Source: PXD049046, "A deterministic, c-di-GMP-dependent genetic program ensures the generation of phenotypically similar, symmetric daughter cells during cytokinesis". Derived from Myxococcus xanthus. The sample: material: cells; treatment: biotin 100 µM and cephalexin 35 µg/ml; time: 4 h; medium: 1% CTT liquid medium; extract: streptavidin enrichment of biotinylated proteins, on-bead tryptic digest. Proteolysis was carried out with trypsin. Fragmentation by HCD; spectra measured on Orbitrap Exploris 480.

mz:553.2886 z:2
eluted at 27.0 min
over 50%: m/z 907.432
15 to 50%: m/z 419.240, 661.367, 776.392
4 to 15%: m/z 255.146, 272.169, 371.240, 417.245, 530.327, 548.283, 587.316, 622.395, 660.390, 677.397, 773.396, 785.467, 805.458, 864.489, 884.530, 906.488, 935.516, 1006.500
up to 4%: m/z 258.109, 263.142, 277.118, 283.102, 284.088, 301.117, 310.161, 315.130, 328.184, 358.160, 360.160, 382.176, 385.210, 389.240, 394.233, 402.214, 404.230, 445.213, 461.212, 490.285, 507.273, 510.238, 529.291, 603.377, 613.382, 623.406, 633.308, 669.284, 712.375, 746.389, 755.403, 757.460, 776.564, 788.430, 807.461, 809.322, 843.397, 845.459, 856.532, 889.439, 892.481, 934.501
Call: VVMDLEFPR (99%)
PTMs: none | Molecular formula: C50H80N12O14S | Calculated mass: 1104.5638 Da | Precursor error: -1.0 ppm | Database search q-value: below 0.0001 | Protein match: Lipoprotein (MXAN_6227, Q1CZ15) | Residues the ladder does not order: P8-R9
Fragment ions:
m/z 907.432: y7
m/z 776.392: y6
m/z 661.367: y5
m/z 419.240: y3
m/z 548.283: y4
m/z 1006.500: y8
m/z 272.169: y2
m/z 255.146: y2-NH3
m/z 358.160: internal DLE
m/z 402.214: y3-NH3
m/z 360.160: internal MDL
m/z 445.213: b4
m/z 277.118: internal EF
Probable co-eluting peptide: GLAGFGLTIEK [z=2] - y3 389.240, y4 490.285, y6 660.390, y7 807.461, y9 935.516